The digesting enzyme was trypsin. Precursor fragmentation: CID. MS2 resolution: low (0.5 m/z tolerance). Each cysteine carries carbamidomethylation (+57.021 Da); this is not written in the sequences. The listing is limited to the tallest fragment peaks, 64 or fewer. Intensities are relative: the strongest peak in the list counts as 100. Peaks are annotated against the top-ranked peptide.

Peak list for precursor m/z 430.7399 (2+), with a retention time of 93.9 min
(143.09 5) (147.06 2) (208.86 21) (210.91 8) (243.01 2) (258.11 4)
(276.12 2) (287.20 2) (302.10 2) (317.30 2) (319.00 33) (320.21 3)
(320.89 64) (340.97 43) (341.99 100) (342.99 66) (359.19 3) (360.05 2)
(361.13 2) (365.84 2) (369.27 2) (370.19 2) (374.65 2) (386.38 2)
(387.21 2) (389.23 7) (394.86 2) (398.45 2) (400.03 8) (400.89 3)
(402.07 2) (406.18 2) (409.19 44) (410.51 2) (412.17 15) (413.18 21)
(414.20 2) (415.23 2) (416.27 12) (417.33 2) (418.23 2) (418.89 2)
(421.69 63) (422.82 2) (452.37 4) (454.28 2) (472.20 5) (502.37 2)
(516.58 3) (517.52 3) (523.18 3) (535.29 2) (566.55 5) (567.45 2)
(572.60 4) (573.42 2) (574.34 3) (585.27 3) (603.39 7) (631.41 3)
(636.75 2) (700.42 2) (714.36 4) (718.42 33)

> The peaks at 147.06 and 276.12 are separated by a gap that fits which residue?
Peak-to-peak difference 129.06; matches glutamate (E), residue mass 129.04.

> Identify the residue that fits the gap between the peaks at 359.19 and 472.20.
The gap comes to 113.01. The residue that fits is leucine or isoleucine (L/I), residue mass 113.08.

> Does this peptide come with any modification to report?
Yes, the peptide has carbamylation on the N-terminus.

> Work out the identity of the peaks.
y1+ +K 147.06 | y2+ +E 276.12 | y3+ +L 389.23 | y5+ +TI 603.39 | y6+ +D 718.42 | b1+ +(carb)-V 143.09 | b3+ +DT 359.19 | b4+ +I 472.20 | b6+ +LE 714.36 | b4-H2O+ 454.28 | prec-H2O++ 421.69

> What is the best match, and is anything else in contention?
(carb)-VDTILEK (prob. 85%)

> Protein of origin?
Sporulation-control protein spo0M (spo0M, P71088), residues 18 to 24.

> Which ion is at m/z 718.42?
m/z 718.42, ion y6+, the last 6 residues (DTILEK), charge 1+.